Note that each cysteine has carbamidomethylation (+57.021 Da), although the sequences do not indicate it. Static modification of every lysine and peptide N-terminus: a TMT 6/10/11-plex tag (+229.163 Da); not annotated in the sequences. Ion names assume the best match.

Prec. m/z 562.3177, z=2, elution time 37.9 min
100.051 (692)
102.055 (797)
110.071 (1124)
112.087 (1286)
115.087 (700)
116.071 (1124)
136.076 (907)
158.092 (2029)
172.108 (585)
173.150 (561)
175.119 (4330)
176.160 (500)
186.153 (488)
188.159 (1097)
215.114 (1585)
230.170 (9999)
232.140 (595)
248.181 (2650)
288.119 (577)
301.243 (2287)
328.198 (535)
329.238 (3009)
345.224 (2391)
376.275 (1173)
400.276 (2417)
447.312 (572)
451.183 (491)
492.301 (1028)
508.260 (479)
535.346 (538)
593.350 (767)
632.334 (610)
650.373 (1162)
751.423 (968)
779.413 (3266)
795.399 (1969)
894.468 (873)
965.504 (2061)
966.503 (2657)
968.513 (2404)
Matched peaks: 175.119 -> y1 +R; 232.140 -> y2 +G; 345.224 -> y3 +I; 632.334 -> y6 +TGE; 795.399 -> y7 +Y; 329.238 -> b1 +V; 492.301 -> b2 +Y; 593.350 -> b3 +T; 650.373 -> b4 +G; 779.413 -> b5 +E; 158.092 -> y1-17; 215.114 -> y2-17; 328.198 -> y3-17; 301.243 -> a1; 751.423 -> a5; 288.119 -> internal-TGE; 451.183 -> internal-YTGE; 102.055 -> E immonium; 112.087 -> R-17 immonium; 136.076 -> Y immonium; 230.170 -> cleaved tag
Call: VYTGEIGR
Estimated probability: 0.99
Other contenders: none in contention
Modified residues: only the fixed ones
Theoretical neutral mass: 1122.6236 Da
Mass error: -2.5 ppm
Explained intensity: 64%
Source protein: NADPH--cytochrome P450 reductase (POR, I3KIU5)
Neutral mass: 1122.621 Da

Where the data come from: Sample from Oreochromis niloticus niloticus. Experimental condition: fraction: 10. The digestion used trypsin. The fragmentation method was HCD, and the measurements were made on Q Exactive.